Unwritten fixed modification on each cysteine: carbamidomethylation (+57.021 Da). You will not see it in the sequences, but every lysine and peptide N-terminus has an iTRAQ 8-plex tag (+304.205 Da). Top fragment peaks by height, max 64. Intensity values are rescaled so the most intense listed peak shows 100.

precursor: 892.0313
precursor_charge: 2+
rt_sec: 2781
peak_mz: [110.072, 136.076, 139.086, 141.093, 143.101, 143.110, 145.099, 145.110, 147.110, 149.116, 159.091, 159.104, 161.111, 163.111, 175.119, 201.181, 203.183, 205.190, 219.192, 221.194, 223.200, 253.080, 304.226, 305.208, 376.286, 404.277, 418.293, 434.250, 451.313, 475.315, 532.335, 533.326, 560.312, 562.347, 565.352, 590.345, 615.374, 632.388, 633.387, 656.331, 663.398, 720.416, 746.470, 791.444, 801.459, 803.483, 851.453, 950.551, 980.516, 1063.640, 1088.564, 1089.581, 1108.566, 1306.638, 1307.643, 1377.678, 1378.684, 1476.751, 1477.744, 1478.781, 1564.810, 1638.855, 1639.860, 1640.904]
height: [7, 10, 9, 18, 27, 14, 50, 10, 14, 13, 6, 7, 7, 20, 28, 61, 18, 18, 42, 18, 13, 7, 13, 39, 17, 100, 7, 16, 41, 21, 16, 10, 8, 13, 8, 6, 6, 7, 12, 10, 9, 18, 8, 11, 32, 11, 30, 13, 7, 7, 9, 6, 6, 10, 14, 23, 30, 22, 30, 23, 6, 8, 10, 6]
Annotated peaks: 451.31 -> y_1 +K, 663.40 -> y_3 +PD, 720.42 -> y_4 +G, 404.28 -> b_1 +V, 532.34 -> b_2 +Q, 633.39 -> b_3 +T, 746.47 -> b_4 +L, 803.48 -> b_5 +G, 950.55 -> b_6 +F, 1063.64 -> b_7 +L, 615.37 -> b_3-H2O, 376.29 -> a_1, 305.21 -> tag ion
Matches:
1) VQTLGFLGPDK (high)
Mods: only the fixed ones | Molecular formula: C68[13C]14H135N19[15N]2O22 | Theoretical neutral mass: 1782.0501 Da | Precursor error: -1.1 ppm | Explained intensity: 27% | Protein: Putative aminopeptidase W07G4.4 (C7M84_016655, A0A3R7M2D5) | Protein positions: 64-74 | Taxon: Penaeus vannamei | Precursor neutral mass: 1782.048 Da | Order not fixed by the main ion series: P9-D10

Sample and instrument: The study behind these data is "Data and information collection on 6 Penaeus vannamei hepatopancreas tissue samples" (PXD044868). Biological source: Penaeus vannamei. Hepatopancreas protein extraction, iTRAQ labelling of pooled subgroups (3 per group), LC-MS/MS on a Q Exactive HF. Sample conditions: material: hepatopancreas; treatment: white spot syndrome virus infection; time: 12 h post infection. Digest: trypsin. Source instrument: Q Exactive HF.